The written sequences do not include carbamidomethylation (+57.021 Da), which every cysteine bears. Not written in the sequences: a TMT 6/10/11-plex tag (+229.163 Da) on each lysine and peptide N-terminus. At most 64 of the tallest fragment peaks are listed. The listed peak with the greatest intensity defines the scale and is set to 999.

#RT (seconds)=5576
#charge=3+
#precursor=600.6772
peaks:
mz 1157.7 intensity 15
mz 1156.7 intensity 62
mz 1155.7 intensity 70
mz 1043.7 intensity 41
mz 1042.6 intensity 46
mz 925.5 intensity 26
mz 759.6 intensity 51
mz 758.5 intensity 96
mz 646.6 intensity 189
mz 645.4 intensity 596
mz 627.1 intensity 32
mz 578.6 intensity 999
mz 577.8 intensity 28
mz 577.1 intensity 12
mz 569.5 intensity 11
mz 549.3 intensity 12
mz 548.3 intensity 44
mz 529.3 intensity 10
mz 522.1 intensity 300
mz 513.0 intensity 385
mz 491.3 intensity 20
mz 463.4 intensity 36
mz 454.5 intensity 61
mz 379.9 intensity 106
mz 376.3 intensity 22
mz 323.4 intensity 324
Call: VAEPETSVIPGDK [confident, 99%]
Elemental formula: C74[13C]8H136N16[15N]2O26; Monoisotopic mass: 1799.0082 Da; Matched intensity: 94%
Ions assigned:
- 578.6: b9++
- 645.4: y4+
- 513.0: b8-H2O++
- 323.4: y4++
- 522.1: b8++
- 646.6: y4+ M+1
- 379.9: y5++
- 758.5: y5+
- 1155.7: b9+
- 759.6: y5+ M+1
- 1042.6: b8+
- 548.3: y3+
- 463.4: b7-H2O++
- 627.1: b10++
- 925.5: b7-H2O+
- 376.3: y1+
- 491.3: y2+
- 549.3: y3+ M+1
- 529.3: b3+

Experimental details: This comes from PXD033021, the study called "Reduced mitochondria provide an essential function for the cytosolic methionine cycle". Organism of origin: Paratrimastix pyriformis. Sample conditions: material: cells; tmt channels: differential centrifugation subcellular fractions (LOPIT). Proteolytic enzyme: trypsin. Fragmentation was carried out by CID, with Orbitrap Fusion as the instrument. MS2 resolution: low (0.5 m/z tolerance).